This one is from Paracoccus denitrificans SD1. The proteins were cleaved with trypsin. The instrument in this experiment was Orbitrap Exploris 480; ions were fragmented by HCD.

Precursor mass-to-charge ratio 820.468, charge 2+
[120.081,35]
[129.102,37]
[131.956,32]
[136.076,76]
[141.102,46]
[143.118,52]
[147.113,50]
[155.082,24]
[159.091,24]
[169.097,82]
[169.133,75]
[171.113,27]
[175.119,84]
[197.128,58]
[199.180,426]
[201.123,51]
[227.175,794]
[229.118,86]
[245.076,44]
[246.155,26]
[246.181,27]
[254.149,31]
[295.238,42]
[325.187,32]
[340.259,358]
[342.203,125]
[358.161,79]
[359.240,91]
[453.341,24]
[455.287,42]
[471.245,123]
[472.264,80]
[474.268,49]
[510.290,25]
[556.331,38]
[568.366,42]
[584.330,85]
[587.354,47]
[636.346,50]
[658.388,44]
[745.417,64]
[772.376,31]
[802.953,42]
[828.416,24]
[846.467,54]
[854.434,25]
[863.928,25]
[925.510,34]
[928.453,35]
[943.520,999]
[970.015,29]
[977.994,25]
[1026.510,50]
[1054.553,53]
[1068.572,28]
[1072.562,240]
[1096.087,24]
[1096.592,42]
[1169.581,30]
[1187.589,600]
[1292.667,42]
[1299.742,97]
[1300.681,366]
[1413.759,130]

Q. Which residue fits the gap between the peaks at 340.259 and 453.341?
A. The spacing comes out at 113.082. That corresponds to leucine or isoleucine (L/I), residue mass 113.084.

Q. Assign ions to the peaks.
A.
m/z 175.119: y1
m/z 246.155: y2
m/z 359.240: y3
m/z 474.268: y4
m/z 587.354: y5
m/z 658.388: y6
m/z 745.417: y7
m/z 846.467: y8
m/z 943.520: y9
m/z 472.264: y9(2+)
m/z 1072.562: y10
m/z 1187.589: y11
m/z 1300.681: y12
m/z 1413.759: y13
m/z 227.175: b2
m/z 340.259: b3
m/z 453.341: b4
m/z 568.366: b5
m/z 925.510: y9-H2O
m/z 1054.553: y10-H2O
m/z 1169.581: y11-H2O
m/z 199.180: a2
m/z 201.123: internal LD-CO
m/z 229.118: internal LD
m/z 245.076: internal DE
m/z 342.203: internal LLD
m/z 358.161: internal LDE
m/z 455.287: internal LLLD
m/z 471.245: internal LLDE

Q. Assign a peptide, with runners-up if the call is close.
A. LLLLDEPTSALDLAR (confidence 99%)

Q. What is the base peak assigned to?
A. That's y9 at m/z 943.520, in other words the last 9 residues (PTSALDLAR), charge 1+.

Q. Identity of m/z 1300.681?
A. It is y12 at m/z 1300.681: the last 12 residues (LDEPTSALDLAR), charge 1+.

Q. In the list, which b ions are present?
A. b2, b3, b4 and b5.